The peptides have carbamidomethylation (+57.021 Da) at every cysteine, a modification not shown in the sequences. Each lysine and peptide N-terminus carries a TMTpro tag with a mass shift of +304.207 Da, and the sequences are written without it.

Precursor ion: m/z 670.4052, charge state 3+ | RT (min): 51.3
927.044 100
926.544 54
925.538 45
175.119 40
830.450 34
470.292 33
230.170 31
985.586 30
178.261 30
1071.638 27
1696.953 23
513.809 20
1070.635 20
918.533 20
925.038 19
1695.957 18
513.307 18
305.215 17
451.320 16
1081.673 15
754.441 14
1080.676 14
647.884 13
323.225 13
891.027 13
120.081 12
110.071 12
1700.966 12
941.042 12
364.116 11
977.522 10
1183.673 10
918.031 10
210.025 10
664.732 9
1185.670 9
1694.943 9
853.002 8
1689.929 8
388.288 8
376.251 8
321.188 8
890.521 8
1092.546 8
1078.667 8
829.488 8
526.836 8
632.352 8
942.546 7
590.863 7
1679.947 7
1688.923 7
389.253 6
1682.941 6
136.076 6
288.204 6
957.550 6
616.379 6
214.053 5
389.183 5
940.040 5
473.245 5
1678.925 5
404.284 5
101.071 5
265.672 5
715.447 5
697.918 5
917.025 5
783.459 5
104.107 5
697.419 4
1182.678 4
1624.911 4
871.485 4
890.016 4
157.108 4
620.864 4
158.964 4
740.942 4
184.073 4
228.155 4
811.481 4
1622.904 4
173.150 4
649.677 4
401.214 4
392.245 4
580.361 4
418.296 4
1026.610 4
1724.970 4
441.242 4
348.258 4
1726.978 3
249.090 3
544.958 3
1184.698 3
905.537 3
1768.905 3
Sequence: SKDLQNVNITLR
Match probability: 99%
Could also be: none
Modifications: only the fixed ones | Molecular formula: C75[13C]14H155N21[15N]4O26 | Matched intensity: 21% | Cleavages seen: 11 of 11 | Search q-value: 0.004 | Precursor neutral mass: 2008.194 Da | Residues the ladder does not order: none
What each peak is:
  101.07 immonium Q
  157.11 y1-H2O
  175.12 y1
  288.20 y2
  305.22 cleaved tag
  389.25 y3
  392.25 b1
  470.29 b3²⁺
  526.84 b4²⁺
  590.86 b5²⁺
  616.38 y5
  647.88 b6²⁺
  664.73 precursor-NH3³⁺
  697.42 b7²⁺
  697.92 b7²⁺ isotope
  715.45 y6
  754.44 b8²⁺
  811.48 y7-H2O
  829.49 y7
  957.55 y8
  1070.64 y9
  1185.67 y10

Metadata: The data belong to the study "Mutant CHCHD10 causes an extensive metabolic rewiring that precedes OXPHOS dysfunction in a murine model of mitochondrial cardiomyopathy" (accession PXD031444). The sample material stems from Mus musculus. Sample conditions: material: heart. Enzyme: trypsin. Which instrument and fragmentation? Orbitrap Fusion Lumos and HCD.